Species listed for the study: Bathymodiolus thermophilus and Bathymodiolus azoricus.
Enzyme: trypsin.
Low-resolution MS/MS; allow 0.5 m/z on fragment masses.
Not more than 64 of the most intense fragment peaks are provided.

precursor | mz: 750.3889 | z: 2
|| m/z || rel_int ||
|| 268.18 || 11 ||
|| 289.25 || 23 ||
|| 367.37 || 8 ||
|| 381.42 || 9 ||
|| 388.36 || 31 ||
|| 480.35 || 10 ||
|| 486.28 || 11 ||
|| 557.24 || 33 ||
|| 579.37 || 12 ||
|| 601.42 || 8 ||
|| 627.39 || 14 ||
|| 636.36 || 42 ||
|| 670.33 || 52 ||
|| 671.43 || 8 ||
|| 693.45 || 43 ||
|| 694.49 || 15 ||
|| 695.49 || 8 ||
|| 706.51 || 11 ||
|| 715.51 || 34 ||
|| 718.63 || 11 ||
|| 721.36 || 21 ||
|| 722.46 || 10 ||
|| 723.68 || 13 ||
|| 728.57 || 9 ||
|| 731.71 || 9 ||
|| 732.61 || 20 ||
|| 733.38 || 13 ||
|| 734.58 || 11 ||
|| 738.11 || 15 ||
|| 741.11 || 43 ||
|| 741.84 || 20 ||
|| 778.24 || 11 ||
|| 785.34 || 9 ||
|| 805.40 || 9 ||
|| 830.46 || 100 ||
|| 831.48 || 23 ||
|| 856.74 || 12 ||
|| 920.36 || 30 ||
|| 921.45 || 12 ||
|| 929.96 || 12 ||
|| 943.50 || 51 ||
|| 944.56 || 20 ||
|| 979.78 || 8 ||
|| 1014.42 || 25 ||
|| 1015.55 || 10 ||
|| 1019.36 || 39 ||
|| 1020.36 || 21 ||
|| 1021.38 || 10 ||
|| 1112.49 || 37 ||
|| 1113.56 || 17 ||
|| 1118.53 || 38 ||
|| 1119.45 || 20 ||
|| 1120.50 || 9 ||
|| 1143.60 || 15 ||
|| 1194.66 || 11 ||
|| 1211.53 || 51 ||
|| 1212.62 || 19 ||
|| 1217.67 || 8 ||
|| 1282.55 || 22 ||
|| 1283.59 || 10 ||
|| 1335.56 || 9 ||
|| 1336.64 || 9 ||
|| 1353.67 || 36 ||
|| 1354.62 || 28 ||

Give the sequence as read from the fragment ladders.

Precursor neutral mass is 1498.763 Da (m/z 750.3889, charge state 2+).

y-ion ladder, read starting at the C-terminus, from H2O plus a proton (19.018):
y(n) 289.25: +270.23 = a gap that fits N + R (order open)
y(n) 388.36: +99.11 = V
y(n) 601.42: +213.06 = a gap that fits G + R, or N + V (order open)
y(n) 715.51: +114.09 = N
y(n) 830.46: +114.95 = D
y(n) 943.50: +113.04 = L/I
y(n) 1014.42: +70.92 = A
y(n) 1143.60: +129.18 = E
The whole peptide (MH+) lies 356.17 above the last y ion, matching a gap (residues unknown)

Series: b; read from: N-terminus; start: a proton (1.007):
b(n) 486.28: +485.27 = a gap (residues unknown)
b(n) 557.24: +70.96 = A
b(n) 670.33: +113.09 = L/I
b(n) 785.34: +115.01 = D
b(n) 1112.49: +327.15 = a gap (residues unknown)
b(n) 1211.53: +99.04 = V
b(n) 1282.55: +71.02 = A
b(n) 1353.67: +71.12 = A
Last b ion to MH+ minus water: 128.09 = K/Q

These steps get as far as [356.17 Da]EALDN[213.06 Da]VAA(K/Q), leaving the gaps open. Each L may be isoleucine.

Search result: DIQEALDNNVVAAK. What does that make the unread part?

DIQ accounts for the 356.17 gap (calc. 356.170).
NV accounts for the 213.06 gap (calc. 213.111).
Whole peptide: calculated 1498.763 Da, measured 1498.763.

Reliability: 99%
Interpreted peaks:
mz,ion
289.25,y3
388.36,y4
486.28,b4
557.24,b5
601.42,y6
636.36,y12^2
670.33,b6
671.43,b6+i
715.51,y7
741.11,p-H2O^2
785.34,b7
830.46,y8
831.48,y8+i
943.50,y9
944.56,y9+i
1014.42,y10
1015.55,y10+i
1112.49,b10
1113.56,b10+i
1143.60,y11
1211.53,b11
1212.62,b11+i
1282.55,b12
1283.59,b12+i
1335.56,b13-H2O
1353.67,b13
1354.62,b13+i